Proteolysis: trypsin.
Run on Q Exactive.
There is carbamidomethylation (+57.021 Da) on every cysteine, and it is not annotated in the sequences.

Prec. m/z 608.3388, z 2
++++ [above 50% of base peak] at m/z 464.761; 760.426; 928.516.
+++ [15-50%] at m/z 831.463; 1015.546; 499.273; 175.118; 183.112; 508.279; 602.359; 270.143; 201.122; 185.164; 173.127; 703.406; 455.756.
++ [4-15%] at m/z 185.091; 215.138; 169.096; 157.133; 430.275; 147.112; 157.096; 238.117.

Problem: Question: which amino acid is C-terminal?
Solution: R, arginine.

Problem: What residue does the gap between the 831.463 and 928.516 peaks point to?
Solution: The two peaks differ by 97.053; this matches proline (P), residue mass 97.053.

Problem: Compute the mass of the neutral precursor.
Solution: Using (m/z − 1.00728) × 2, the mass is 1214.663 Da.

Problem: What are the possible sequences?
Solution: VTSPAGTTAAALR - very high

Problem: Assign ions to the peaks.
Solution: 157.10 is internal SP-CO, 169.10 is internal PA, 173.13 is a2, 175.12 is y1, 183.11 is b2-H2O, 185.09 is internal SP, 201.12 is b2, 270.14 is b3-H2O, 430.28 is y4, 455.76 is y10-H2O 2+, 464.76 is y10 2+, 499.27 is y11-H2O 2+, 508.28 is y11 2+, 602.36 is y6, 703.41 is y7, 760.43 is y8, 831.46 is y9, 928.52 is y10, 1015.55 is y11

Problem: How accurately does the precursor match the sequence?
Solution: Theoretical m/z = 608.3382, thus error = +0.9 ppm.

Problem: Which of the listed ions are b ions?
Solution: b2.

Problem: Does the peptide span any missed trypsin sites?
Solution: No, none.